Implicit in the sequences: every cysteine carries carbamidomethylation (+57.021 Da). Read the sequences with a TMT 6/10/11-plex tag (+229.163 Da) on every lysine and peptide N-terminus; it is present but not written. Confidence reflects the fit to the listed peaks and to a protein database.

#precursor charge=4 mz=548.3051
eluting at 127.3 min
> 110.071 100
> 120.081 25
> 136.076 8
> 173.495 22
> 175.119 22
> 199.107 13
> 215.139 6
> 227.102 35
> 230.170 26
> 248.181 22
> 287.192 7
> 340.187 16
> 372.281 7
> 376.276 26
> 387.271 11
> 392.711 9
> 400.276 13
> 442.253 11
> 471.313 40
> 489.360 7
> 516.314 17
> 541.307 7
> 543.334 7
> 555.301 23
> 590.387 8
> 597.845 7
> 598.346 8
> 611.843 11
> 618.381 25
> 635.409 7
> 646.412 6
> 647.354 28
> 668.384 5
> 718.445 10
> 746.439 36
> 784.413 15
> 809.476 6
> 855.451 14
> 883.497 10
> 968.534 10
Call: GIAFQHPEIIAHMELVR
Reliability: 99%
Matched intensity: 81% | Stretches of unproven order: P7-E8, L15-V16
Marked peaks: 110.07 imm. H | 120.08 imm. F | 175.12 y1 | 199.11 internal-PE-28 | 227.10 internal-PE | 230.17 tag ion | 287.19 b1 | 340.19 internal-PEI | 372.28 a2 | 387.27 y3 | 392.71 y6^2 | 400.28 b2 | 442.25 b6^2 | 471.31 b3 | 516.31 y4 | 541.31 y9^2 | 555.30 b8^2 | 590.39 a4 | 611.84 b9^2 | 618.38 b4 | 647.35 y5 | 668.38 b10^2 | 718.45 a5 | 746.44 b5 | 784.41 y6 | 855.45 y7 | 883.50 b6 | 968.53 y8

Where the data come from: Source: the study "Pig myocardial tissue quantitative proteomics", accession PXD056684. The biological material was derived from Sus scrofa domesticus. Sample details: strain: Large White; material: myocardial tissue. Digestion enzyme: trypsin. Acquisition details: instrument Orbitrap Fusion, fragmentation HCD.